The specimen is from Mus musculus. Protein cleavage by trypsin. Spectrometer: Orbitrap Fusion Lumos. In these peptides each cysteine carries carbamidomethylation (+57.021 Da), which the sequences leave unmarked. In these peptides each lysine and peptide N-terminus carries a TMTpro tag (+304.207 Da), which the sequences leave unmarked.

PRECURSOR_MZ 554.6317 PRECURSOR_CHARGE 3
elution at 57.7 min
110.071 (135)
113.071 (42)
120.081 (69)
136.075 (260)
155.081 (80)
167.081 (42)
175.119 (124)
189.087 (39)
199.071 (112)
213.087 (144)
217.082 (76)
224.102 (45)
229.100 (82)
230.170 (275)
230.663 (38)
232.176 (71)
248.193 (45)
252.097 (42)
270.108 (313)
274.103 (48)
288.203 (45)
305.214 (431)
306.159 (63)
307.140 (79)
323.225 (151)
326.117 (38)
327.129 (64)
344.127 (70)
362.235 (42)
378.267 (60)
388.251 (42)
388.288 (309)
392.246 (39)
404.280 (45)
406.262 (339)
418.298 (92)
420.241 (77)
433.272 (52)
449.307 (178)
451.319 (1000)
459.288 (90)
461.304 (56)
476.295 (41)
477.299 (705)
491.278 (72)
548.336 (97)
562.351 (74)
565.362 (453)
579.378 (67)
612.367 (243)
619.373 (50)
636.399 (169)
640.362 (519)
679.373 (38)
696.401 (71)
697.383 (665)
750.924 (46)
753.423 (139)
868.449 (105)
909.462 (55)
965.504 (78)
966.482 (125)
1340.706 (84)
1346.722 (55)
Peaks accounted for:
y1+ +K 451.32
y2+ +N 565.36
y3+ +M 696.40
y4+ +G 753.42
y5+ +N(+0.98) 868.45
y6+ +P 965.50
b1+ +T 406.26
b2+ +A 477.30
b3+ +Y 640.36
b4+ +G 697.38
b6+ +PN(+0.98) 909.46
b7+ +G 966.48
y2-NH3+ 548.34
b2-H2O+ 459.29
b4-H2O+ 679.37
a1+ 378.27
a2+ 449.31
a3+ 612.37
internal GP 155.08
internal PN(+0.98) 213.09
internal GPN(+0.98) 270.11
internal GPN(+0.98)G 327.13
immonium Y 136.08
whole tag 305.21
Peptide call: TAYGPN(+0.98)GMNK, near certain
Elemental formula: C60[13C]14H118N14[15N]4O22S
Backbone bonds with an ion: 9 of 9
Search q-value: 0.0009
Stretches of unproven order: none